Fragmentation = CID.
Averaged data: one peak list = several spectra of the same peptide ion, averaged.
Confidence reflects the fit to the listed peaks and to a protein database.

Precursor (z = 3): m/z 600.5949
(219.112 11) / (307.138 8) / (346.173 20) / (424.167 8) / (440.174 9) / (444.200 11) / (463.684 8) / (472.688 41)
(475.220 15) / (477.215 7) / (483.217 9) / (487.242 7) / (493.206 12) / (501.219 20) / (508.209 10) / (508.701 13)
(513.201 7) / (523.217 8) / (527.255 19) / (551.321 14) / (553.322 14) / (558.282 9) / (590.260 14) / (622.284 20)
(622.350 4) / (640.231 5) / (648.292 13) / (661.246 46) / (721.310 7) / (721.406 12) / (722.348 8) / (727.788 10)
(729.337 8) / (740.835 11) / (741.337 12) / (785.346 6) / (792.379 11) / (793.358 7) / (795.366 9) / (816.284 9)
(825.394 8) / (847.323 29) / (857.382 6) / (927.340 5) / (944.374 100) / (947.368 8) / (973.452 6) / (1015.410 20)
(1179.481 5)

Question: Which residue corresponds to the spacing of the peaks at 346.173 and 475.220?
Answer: That is a gap of 129.047, so it matches glutamate (E) (residue mass 129.043).

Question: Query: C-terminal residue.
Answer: K, lysine.

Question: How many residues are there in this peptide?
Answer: The peptide is 14 residues long.

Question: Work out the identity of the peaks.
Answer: 307.138 = y2+; 444.200 = y3+; 501.219 = y4+; 661.246 = y5+; 847.323 = y6+; 424.167 = y6++; 944.374 = y7+; 472.688 = y7++; 1015.410 = y8+; 508.209 = y8++; 727.788 = y11++; 346.173 = b3+; 475.220 = b4+; 622.284 = b5+; 785.346 = b6+; 927.340 = y7-NH3+; 558.282 = b5-CH4SO+; 792.379 = b7-CH4SO+; 219.112 = a2+; 440.174 = int(EFY)

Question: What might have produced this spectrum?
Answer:
#1 M[+15.9949]VVEFYAPWC[+57.0215]GHC[+57.0215]K, probability 0.99

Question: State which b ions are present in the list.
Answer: b3, b4, b5 and b6.

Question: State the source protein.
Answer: Protein disulfide-isomerase (PDI, P52588), residues 54 to 67.